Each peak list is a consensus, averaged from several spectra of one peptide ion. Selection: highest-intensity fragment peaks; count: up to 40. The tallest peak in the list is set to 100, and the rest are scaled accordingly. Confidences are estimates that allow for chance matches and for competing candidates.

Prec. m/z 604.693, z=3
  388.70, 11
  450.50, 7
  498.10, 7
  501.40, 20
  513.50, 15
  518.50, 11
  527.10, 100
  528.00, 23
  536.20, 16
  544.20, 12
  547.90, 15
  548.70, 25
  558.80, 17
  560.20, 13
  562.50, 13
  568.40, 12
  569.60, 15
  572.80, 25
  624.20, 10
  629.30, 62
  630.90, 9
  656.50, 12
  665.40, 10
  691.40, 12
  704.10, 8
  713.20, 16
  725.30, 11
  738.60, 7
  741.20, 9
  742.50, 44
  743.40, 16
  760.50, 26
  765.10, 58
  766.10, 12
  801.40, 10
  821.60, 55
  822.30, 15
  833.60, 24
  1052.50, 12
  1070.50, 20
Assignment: GIIFESLPNVLQLQLK (prob. 99%)
Mods: none
Elemental formula: C85H142N20O23
Monoisotopic mass: 1811.0557 Da
Explained intensity: 63%
Cleavages seen: 10 of 15
Protein: Ubiquitin carboxyl-terminal hydrolase 15 (ubp15, Q9UTT1)
Marked peaks:
501.40 y4+
629.30 y5+
742.50 y6+
527.10 y9++
691.40 y12++
765.10 y13++
821.60 y14++
560.20 b5+
760.50 b7+
1070.50 b10+
536.20 b10++
656.50 b12++
713.20 b13++
833.60 b15++
704.10 b13-H2O++
1052.50 y9+ or b10-H2O+
743.40 y6+ iso1

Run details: The sample is from Schizosaccharomyces pombe. Fragmented by CID. The fragment scans are low resolution (about ±0.5 m/z).